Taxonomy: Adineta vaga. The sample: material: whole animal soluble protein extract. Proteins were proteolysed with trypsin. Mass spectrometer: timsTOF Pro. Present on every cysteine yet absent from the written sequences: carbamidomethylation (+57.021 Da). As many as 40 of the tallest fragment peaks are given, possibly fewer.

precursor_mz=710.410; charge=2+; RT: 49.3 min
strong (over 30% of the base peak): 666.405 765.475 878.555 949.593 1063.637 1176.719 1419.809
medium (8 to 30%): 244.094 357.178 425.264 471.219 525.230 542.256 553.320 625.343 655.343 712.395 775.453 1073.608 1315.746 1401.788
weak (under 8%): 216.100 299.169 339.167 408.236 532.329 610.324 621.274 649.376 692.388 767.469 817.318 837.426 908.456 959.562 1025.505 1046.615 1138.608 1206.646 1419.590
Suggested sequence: NEINALVIQHLR 0.99
Modifications: none | Calculated mass: 1418.7994 Da | Cleavages seen: 8 of 11 | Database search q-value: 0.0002 | Source protein: Enhancer of mRNA-decapping protein 4 C-terminal domain-containing protein (XAT740_LOCUS44896, A0A815YVE0) | Position in protein: 613-624 | Neutral mass: 1418.805 Da | Order not fixed by the main ion series: N1-E2, H10-R12
Fragment matches: 425.264 (y3) | 553.320 (y4) | 666.405 (y5) | 765.475 (y6) | 878.555 (y7) | 949.593 (y8) | 1063.637 (y9) | 532.329 (y9++) | 1176.719 (y10) | 244.094 (b2) | 357.178 (b3) | 471.219 (b4) | 542.256 (b5) | 655.343 (b6) | 408.236 (y3-NH3) | 649.376 (y5-NH3) | 1046.615 (y9-NH3) | 339.167 (b3-H2O) | 525.230 (b5-NH3) | 216.100 (a2) | 1419.809 (precursor) | 299.169 (internal-INA)